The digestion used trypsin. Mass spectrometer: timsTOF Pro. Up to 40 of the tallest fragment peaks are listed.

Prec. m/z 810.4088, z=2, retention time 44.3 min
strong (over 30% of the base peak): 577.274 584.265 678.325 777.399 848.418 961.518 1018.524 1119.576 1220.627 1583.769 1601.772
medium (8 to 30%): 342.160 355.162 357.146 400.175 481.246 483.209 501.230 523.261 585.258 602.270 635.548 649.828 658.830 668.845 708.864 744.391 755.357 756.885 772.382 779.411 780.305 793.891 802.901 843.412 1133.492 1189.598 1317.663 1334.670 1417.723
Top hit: ADVNTTGLAVTDDTVK - almost certain
Mods: none; Theoretical neutral mass: 1618.8050 Da; Error: -1.2 ppm; Matched intensity: 66%; Bond coverage: 9 of 15
Annotation: 1018.52 -> y10+, 848.42 -> y8+, 1119.58 -> y11+, 777.40 -> y7+, 961.52 -> y9+, 678.33 -> y6+, 584.27 -> b6-H2O+, 1220.63 -> y12+, 577.27 -> y5+, 843.41 -> b9+, 755.36 -> b8-NH3+, 1334.67 -> y13+, 772.38 -> b8+, 501.23 -> b5+, 658.83 -> y13-H2O++, 708.86 -> y14-NH3++, 585.26 -> b6-NH3+, 602.27 -> b6+, 483.21 -> b5-H2O+, 1317.66 -> y13-NH3+, 400.18 -> b4+